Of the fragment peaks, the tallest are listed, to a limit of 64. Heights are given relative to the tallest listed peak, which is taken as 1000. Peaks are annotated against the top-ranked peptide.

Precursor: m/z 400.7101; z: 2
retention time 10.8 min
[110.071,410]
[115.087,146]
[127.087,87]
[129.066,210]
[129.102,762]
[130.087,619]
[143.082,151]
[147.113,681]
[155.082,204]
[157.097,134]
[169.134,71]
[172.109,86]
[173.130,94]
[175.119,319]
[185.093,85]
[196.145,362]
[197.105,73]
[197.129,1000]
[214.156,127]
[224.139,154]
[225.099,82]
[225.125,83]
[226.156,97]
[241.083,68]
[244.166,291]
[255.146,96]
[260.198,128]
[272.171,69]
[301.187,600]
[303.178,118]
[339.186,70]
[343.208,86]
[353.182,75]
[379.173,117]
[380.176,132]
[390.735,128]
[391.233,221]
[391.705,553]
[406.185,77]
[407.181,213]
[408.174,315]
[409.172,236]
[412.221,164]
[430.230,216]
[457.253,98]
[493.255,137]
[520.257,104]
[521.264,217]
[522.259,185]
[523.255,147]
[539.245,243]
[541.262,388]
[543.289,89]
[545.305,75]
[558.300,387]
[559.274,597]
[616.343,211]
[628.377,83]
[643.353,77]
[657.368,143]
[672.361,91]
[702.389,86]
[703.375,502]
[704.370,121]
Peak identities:
m/z 147.113: y1
m/z 244.166: y2
m/z 301.187: y3
m/z 430.230: y4
m/z 559.274: y5
m/z 672.361: y6
m/z 129.102: y1-H2O
m/z 130.087: y1-NH3
m/z 226.156: y2-H2O
m/z 412.221: y4-H2O
m/z 541.262: y5-H2O
m/z 224.139: b2-H2O
m/z 225.125: b2-NH3
m/z 353.182: b3-H2O
m/z 539.245: b5-H2O
m/z 214.156: a2
m/z 391.705: precursor-H2O(2+)
Call: QIEEGPK (confidence 0.99)
PTMs: none | Formula: C34H57N9O13 | Theoretical neutral mass: 799.4076 Da | Bond coverage: 6 of 6 | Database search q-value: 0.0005 | Observed mass: 799.406 Da | Order not fixed by the main ion series: none

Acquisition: Peptides were produced with trypsin as the protease. Method used for fragmentation: HCD.